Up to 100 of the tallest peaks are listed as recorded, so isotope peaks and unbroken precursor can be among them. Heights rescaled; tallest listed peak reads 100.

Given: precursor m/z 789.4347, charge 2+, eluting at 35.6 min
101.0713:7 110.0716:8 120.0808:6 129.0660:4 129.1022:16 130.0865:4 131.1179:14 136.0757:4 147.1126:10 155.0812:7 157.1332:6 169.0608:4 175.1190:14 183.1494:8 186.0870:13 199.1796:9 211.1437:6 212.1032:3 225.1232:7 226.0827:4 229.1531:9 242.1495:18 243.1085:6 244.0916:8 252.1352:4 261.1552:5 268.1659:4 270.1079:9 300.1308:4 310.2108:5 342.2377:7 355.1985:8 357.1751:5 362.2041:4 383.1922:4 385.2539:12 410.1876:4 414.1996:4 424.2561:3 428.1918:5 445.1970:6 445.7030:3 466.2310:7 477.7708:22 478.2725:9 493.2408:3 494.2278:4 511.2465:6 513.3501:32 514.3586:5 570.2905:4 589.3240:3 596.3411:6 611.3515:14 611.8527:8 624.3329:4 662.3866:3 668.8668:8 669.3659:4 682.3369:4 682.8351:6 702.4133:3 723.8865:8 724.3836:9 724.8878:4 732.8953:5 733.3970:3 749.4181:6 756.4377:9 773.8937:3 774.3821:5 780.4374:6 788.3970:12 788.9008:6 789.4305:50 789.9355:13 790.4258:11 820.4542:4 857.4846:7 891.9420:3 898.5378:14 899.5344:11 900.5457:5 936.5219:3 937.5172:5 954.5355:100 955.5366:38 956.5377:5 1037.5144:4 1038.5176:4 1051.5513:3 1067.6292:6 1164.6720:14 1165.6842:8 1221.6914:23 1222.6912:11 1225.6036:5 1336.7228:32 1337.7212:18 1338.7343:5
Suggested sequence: IQDGPLPTGADKPLR (confidence 99%)
Elemental formula: C69H116N20O22
Theoretical neutral mass: 1576.8573 Da
Matched intensity: 67%
Protein: Far upstream element-binding protein 3 (FUBP3, Q96I24)
Position in protein: 199-213
Taxon: Homo sapiens
Measured neutral mass: 1576.855 Da
Residues whose order the peaks leave open: G9-D11, P13-L14
Explained peaks:
y1	175.1190
y3	385.2539
y4	513.3501
y7	756.4377
y8	857.4846
y9	954.5355
y9++	477.7708
y10	1067.6292
y11	1164.6720
y12	1221.6914
y12++	611.3515
y13	1336.7228
y13++	668.8668
y14++	732.8953
b2	242.1495
b3	357.1751
b4	414.1996
b5	511.2465
b6	624.3329
y9-H2O	936.5219
y9-NH3	937.5172
y14-H2O++	723.8865
y14-NH3++	724.3836
b2-NH3	225.1232
b5-H2O	493.2408
b5-NH3	494.2278
a6	596.3411
p-H2O++	780.4374
p++	789.4305
internal-GA	129.0660
internal-GP	155.0812
internal-PL-CO	183.1494
internal-PL	211.1437
internal-QD	244.0916
internal-GPL	268.1659
internal-DGP	270.1079
internal-DGPL	383.1922
internal-PTGADK	570.2905
immonium Q	101.0713
y9++ isotope	478.2725
y12++ isotope	611.8527
y13++ isotope	669.3659
y14-NH3++ isotope	724.8878
y14++ isotope	733.3970
p++ isotope	789.9355
y9 isotope	955.5366
y9 2nd isotope	956.5377
y11 isotope	1165.6842
y12 isotope	1222.6912
y13 isotope	1337.7212
y13 2nd isotope	1338.7343

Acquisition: The sample is from Homo sapiens. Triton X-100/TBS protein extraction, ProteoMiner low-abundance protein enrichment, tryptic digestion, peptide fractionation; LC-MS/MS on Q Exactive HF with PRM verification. Tandem mass spectra were obtained by HCD.